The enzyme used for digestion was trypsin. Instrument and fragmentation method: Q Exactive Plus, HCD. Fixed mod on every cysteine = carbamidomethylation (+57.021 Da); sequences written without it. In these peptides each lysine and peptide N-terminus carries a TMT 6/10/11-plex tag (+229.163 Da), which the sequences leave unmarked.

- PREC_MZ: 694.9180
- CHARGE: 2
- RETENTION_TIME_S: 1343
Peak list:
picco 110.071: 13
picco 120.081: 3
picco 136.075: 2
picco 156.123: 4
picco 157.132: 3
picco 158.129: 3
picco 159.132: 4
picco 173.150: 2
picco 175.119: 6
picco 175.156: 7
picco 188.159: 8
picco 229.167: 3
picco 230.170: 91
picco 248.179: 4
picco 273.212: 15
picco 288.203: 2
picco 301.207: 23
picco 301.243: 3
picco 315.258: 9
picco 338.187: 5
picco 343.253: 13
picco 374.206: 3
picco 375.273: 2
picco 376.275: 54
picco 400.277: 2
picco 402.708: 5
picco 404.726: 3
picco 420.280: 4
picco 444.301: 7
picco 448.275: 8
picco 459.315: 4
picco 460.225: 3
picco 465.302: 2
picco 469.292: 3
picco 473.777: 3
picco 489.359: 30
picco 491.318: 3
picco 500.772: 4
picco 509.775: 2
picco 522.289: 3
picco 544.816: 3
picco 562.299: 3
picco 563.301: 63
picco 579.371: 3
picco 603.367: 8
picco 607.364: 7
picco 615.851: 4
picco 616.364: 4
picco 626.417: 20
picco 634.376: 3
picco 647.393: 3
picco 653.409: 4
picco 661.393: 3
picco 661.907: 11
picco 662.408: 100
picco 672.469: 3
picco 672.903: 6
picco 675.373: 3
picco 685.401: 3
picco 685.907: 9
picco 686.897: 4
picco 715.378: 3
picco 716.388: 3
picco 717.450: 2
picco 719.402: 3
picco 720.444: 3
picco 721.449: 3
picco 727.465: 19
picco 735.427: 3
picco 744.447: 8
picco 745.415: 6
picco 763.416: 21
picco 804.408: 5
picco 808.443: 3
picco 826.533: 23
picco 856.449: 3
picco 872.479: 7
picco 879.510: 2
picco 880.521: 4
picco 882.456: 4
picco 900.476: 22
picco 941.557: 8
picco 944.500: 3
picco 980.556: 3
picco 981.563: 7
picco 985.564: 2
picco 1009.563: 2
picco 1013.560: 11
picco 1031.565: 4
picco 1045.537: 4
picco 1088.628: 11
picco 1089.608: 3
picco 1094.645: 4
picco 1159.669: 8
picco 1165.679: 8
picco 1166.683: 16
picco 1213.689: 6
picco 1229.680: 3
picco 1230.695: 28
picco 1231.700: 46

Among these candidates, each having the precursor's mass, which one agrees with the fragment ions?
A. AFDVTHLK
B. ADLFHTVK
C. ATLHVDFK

Select A (AFDVTHLK).

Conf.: confident, 99%
Peak assignments:
y1: 376.28
y2: 489.36
y3: 626.42
y4: 727.47
y5: 826.53
y6: 941.56
y7: 1088.63
y7 2+: 544.82
b1: 301.21
b2: 448.28
b3: 563.30
b5: 763.42
b6: 900.48
b7: 1013.56
a1: 273.21
a2: 420.28
a5: 735.43
a6: 872.48
a7: 985.56
precursor-H2O 2+: 685.91
immonium H: 110.07
immonium F: 120.08
tag ion: 230.17